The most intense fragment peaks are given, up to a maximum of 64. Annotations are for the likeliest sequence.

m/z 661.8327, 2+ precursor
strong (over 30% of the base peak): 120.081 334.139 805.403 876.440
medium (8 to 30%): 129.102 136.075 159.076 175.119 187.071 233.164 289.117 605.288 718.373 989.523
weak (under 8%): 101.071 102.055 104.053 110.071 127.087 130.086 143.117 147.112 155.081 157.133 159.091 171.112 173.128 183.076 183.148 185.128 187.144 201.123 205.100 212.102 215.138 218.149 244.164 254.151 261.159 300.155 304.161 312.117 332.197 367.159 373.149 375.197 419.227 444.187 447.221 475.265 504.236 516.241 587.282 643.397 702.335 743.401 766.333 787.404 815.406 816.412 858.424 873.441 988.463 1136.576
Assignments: y1 (175.119), y2 (304.161), y3 (375.197), y4 (504.236), y7 (805.403), y8 (876.440), y9 (989.523), b2 (187.071), b3 (334.139), b4 (447.221), b6 (605.288), b7 (718.373), y8-H2O (858.424), b6-H2O (587.282), a2 (159.076), a4 (419.227), internal LA-CO (157.133), internal SL-CO (173.128), internal LA (185.128), internal LT-CO (187.144), internal SL (201.123), internal LT (215.138), internal FL-CO (233.164), internal FL (261.159), internal AFL (332.197), immonium E (102.055), immonium F (120.081)
Proposed peptide: DAFLASLTEAER, probability 99%
PTMs: none; Calculated monoisotopic mass: 1321.6514 Da; Precursor mass error: -0.4 ppm; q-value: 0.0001; Order taken from the database: D1-A2

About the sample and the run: Digest: trypsin. Mass spectrometer used: Q Exactive HF.